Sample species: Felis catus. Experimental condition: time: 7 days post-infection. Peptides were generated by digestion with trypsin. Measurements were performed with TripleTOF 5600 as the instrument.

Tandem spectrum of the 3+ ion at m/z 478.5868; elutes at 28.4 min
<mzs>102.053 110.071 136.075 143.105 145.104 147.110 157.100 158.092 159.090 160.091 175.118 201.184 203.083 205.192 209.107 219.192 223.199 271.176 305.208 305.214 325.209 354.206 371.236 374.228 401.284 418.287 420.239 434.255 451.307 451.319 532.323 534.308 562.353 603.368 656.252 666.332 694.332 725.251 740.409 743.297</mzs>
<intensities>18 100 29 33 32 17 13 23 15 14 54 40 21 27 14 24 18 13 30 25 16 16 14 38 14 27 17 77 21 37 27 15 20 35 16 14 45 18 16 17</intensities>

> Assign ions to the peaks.
110.071,imm H
434.255,b1
175.118,y1
694.332,b3
603.368,y5
532.323,y4
158.092,y1-NH3
102.053,imm E
740.409,y6
401.284,y3
666.332,a3
271.176,y2-NH3

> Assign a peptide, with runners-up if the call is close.
(itraq8)-EMEHAMLIR (99%)

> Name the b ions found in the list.
b1 and b3.

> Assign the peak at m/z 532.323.
m/z 532.323 is y4: the last 4 residues (MLIR), charge 1+.

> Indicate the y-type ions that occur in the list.
y1, y3, y4, y5 and y6.